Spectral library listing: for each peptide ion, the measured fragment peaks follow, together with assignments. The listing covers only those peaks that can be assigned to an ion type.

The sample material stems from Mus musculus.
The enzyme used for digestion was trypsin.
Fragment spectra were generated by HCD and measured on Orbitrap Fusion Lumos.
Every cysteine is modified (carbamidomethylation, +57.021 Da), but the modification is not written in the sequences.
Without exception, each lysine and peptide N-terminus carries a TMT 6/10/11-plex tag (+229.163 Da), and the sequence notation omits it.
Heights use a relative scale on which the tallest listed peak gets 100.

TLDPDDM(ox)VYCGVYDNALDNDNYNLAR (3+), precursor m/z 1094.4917
- 559.330 100 (b_3)
- 886.436 65 (b_6)
- 1033.472 49 (b_7)
- 750.390 36 (y_6)
- 979.460 35 (y_8)
- 1132.540 31 (b_8)
- 1207.570 26 (y_10)
- 136.076 25 (immonium Y)
- 771.410 18 (b_5)
- 969.473 17 (b_7-CH4SO)
- 1392.650 15 (y_12)
- 1068.542 14 (b_8-CH4SO)
- 1670.741 13 (y_14)
- 1278.607 13 (y_11)
- 1507.677 12 (y_13)
- 175.119 11 (y_1)
- 1295.604 11 (b_9)
- 328.114 10 (int DPD)
- 473.284 10 (y_4)
- 246.156 9 (y_2)
- 444.303 9 (b_2)
- 475.150 9 (int PDDM(ox))
- 317.128 8 (int CGV)
- 865.417 8 (y_7)
- 1231.606 8 (b_9-CH4SO)
- 1104.545 7 (a_8)
- 636.347 7 (y_5)
- 1653.718 6 (y_14-NH3)
- 218.060 6 (int CG)
- 1375.625 6 (y_12-NH3)
- 331.218 6 (b_1)
- 393.141 5 (int YDN)
- 962.434 5 (y_8-NH3)
- 1077.462 5 (y_9-NH3)
- 381.123 5 (int YCG)
- 464.178 5 (int YDNA)
- 230.077 4 (int DN)
- 1490.653 4 (y_13-NH3)
- 359.241 4 (y_3)
- 324.102 4 (int YC)
- 1512.656 4 (b_11)
- 733.364 4 (y_6-NH3)
- 456.258 4 (y_4-NH3)
- 1448.656 3 (b_11-CH4SO)
- 263.070 3 (int DM(ox))
- 1826.828 3 (y_16)
- 1190.549 3 (y_10-NH3)
- 230.170 3 (intact tag)
- 1015.460 3 (b_7-H2O)
- 868.426 3 (b_6-H2O)
- 279.098 3 (int YD)
Assignment confidence: secure

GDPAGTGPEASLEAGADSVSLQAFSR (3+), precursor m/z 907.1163
- 785.399 100 (b_7)
- 1237.617 98 (y_12)
- 994.531 73 (y_9)
- 1109.559 64 (y_10)
- 728.378 62 (b_6)
- 808.431 60 (y_7)
- 1308.653 60 (y_13)
- 402.219 50 (b_2)
- 1151.553 47 (b_11-H2O)
- 570.309 41 (b_4)
- 1437.695 39 (y_14)
- 1011.494 36 (b_9)
- 627.330 35 (b_5)
- 227.102 33 (int PE)
- 1082.532 28 (b_10)
- 1180.594 27 (y_11)
- 1169.563 24 (b_11)
- 175.119 23 (y_1)
- 230.170 22 (intact tag)
- 1411.691 21 (b_13)
- 480.256 20 (y_4)
- 298.140 17 (int PEA)
- 284.124 17 (int DPA)
- 608.315 17 (y_5)
- 767.388 16 (b_7-H2O)
- 721.399 15 (y_6)
- 700.383 15 (a_6)
- 120.081 14 (immonium F)
- 710.369 12 (b_6-H2O)
- 1550.780 12 (y_15)
- 1637.811 12 (y_16)
- 1419.685 11 (y_14-H2O)
- 983.501 11 (a_9)
- 1282.648 11 (b_12)
- 1219.607 10 (y_12-H2O)
- 262.151 10 (y_2)
- 1054.537 8 (a_10)
- 155.081 8 (int GP)
Assignment confidence: secure

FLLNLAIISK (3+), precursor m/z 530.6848
- 717.449 100 (b_4)
- 463.307 56 (y_2)
- 576.391 41 (y_3)
- 901.570 39 (b_6)
- 830.533 28 (b_5)
- 603.406 25 (b_3)
- 490.322 21 (b_2)
- 689.475 21 (y_4)
- 230.170 20 (intact tag)
- 376.275 19 (y_1)
- 377.238 8 (b_1)
- 1014.654 6 (b_7)
- 802.539 4 (a_5)
- 760.512 4 (y_5)
- 462.328 4 (a_2)
- 873.578 2 (a_6)
- 201.123 2 (int IS)
- 445.296 2 (y_2-H2O)
- 558.379 2 (y_3-H2O)
- 228.133 1 (int LN)
Assignment confidence: secure

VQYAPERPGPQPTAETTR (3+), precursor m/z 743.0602
- 1154.579 100 (y_11)
- 949.971 64 (y_17^2+)
- 691.398 61 (b_4)
- 775.394 56 (y_7)
- 230.170 50 (intact tag)
- 925.983 45 (b_15^2+)
- 620.360 37 (b_3)
- 457.297 34 (b_2)
- 329.239 33 (b_1)
- 885.942 33 (y_16^2+)
- 726.894 32 (b_11^2+)
- 1056.567 28 (b_7-NH3)
- 175.119 27 (y_1)
- 301.244 25 (a_1)
- 768.892 23 (y_14^2+)
- 1519.749 22 (y_14-NH3)
- 804.411 21 (y_15^2+)
- 655.844 19 (y_12^2+)
- 377.214 18 (y_3)
- 861.462 17 (b_14^2+)
- 1057.527 16 (y_10)
- 917.492 16 (b_6)
- 941.459 16 (y_17-NH3^2+)
- 537.301 15 (b_7^2+)
- 825.944 14 (b_13^2+)
- 737.057 14 (precursor-H2O^3+)
- 940.966 12 (y_17-H2O^2+)
- 647.331 11 (y_12-NH3^2+)
- 592.366 11 (a_3)
- 1210.641 10 (b_9-NH3)
- 577.794 10 (y_11^2+)
- 976.506 9 (b_16^2+)
- 1137.555 9 (y_11-NH3)
- 380.193 9 (int PGPQ)
- 226.118 8 (int PQ)
- 663.403 8 (a_4)
- 259.140 8 (y_2-NH3)
- 614.338 7 (b_9^2+)
- 158.092 6 (y_1-NH3)
- 758.369 6 (y_7-NH3)
- 967.504 6 (b_16-H2O^2+)
- 1136.570 6 (y_11-H2O)
Assignment confidence: secure

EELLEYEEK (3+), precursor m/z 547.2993
- 601.339 100 (b_3)
- 843.466 75 (b_5)
- 488.256 70 (b_2)
- 714.423 64 (b_4)
- 505.318 62 (y_2)
- 136.076 61 (immonium Y)
- 376.276 45 (y_1)
- 634.361 45 (y_3)
- 797.424 23 (y_4)
- 573.345 19 (a_3)
- 230.170 16 (intact tag)
- 616.350 16 (y_3-H2O)
- 815.471 14 (a_5)
- 487.308 13 (y_2-H2O)
- 265.118 12 (int EY-CO)
- 359.213 11 (b_1)
- 460.261 10 (a_2)
- 686.428 10 (a_4)
- 908.456 6 (y_5-H2O)
- 926.466 5 (y_5)
- 293.113 5 (int EY)
- 1006.529 4 (b_6)
- 244.157 4 (y_2-H2O^2+)
- 331.218 3 (a_1)
- 978.533 2 (a_6)
- 243.134 2 (int EL)
- 779.413 2 (y_4-H2O)
- 275.103 2 (int EY-H2O)
- 583.329 1 (b_3-H2O)
- 696.414 1 (b_4-H2O)
Assignment confidence: secure